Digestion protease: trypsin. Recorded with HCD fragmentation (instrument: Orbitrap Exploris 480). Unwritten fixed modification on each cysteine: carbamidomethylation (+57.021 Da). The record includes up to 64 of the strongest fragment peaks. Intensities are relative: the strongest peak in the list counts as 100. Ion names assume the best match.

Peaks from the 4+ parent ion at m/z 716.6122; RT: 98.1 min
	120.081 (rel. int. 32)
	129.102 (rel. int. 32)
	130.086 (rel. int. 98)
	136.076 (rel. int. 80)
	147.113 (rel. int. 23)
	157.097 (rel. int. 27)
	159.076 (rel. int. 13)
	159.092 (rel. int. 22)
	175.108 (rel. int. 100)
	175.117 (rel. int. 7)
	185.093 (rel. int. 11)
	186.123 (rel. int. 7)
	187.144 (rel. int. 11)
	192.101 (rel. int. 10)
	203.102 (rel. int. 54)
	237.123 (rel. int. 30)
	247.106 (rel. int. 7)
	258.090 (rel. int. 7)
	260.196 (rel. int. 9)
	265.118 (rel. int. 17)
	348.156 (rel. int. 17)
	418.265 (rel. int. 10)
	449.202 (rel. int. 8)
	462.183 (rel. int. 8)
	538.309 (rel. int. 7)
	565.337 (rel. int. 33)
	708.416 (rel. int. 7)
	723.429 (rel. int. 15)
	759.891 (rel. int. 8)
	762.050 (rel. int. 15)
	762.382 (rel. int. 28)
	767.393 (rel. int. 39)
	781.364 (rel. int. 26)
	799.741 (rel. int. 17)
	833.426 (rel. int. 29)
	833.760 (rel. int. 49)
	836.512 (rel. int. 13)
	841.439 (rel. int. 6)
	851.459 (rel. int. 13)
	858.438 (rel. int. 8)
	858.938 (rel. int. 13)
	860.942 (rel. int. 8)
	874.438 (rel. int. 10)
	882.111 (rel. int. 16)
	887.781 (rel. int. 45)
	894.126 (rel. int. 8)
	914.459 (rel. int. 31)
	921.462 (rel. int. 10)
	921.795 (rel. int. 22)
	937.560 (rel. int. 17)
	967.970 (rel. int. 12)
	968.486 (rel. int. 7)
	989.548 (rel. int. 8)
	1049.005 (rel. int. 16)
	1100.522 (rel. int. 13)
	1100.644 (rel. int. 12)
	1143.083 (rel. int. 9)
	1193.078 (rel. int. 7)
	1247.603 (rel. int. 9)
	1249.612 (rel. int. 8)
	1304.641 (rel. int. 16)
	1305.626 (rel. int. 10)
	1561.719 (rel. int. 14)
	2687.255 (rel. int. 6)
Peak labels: {"y1 +K": 147.113, "y2 +I": 260.196, "y4 +GT": 418.265, "y5 +F": 565.337, "y7 +SD": 767.393, "y8 +F": 914.459, "y10 +FW": 1247.603, "y11 +G": 1304.641, "y13 +PC": 1561.719, "y13²⁺": 781.364, "y20³⁺": 762.050, "y21³⁺ +I": 799.741, "y22³⁺ +T": 833.426, "y23³⁺ +Y": 887.781, "y24³⁺ +T": 921.462, "b2 +TT": 203.102, "b9": 989.548, "y1-H2O": 129.102, "y1-NH3": 130.086, "b2-H2O": 185.093, "b3-H2O": 348.156, "b4-H2O": 449.202, "a2": 175.108, "internal GT": 159.076, "internal GK": 186.123, "internal TY-CO": 237.123, "internal TY-H2O": 247.106, "internal PC": 258.090, "internal TY": 265.118, "internal PCGF": 462.183, "internal PRVQG": 538.309, "immonium F": 120.081, "immonium Y": 136.076, "immonium W": 159.092, "y20³⁺ iso1": 762.382, "y22³⁺ iso1": 833.760, "y24³⁺ iso1": 921.795}
Proposed peptide: TTYTIGPRVQGKPCGFWFSDFGTIK
Assignment confidence: 0.99
Error: +1.2 ppm
Matched intensity: 77%
Neutral mass: 2862.420 Da
Residues the ladder does not order: G6-V9, Q10-K12, P13-C14, F16-W17, S19-D20, G22-T23